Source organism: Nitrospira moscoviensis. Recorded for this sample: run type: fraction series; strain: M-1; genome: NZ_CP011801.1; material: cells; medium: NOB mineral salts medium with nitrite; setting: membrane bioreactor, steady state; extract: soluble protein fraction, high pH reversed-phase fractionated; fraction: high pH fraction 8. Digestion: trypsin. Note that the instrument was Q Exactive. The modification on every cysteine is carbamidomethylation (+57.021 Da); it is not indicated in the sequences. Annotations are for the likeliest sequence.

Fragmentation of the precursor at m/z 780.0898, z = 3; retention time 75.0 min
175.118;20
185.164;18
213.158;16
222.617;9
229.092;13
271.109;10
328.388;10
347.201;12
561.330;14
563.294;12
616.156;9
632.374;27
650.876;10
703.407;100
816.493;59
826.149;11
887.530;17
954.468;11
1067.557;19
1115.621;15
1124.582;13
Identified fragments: 703.407 y7 | 816.493 y8 | 632.374 y6 | 175.118 y1 | 1067.557 b9 | 185.164 a2 | 887.530 y9 | 213.158 b2 | 1115.621 y11 | 561.330 y5 | 1124.582 b10 | 229.092 internal NN | 347.201 y3 | 954.468 b8
Possible peptides:
  VLSQNHQFLGVNNAIAATLTAR, probability 0.99
Modifications: none | Formula: C102H168N32O31 | Mass error: -3.3 ppm | Matched intensity: 83% | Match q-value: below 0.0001 | Protein's organism: Nitrospira moscoviensis | Observed mass: 2337.248 Da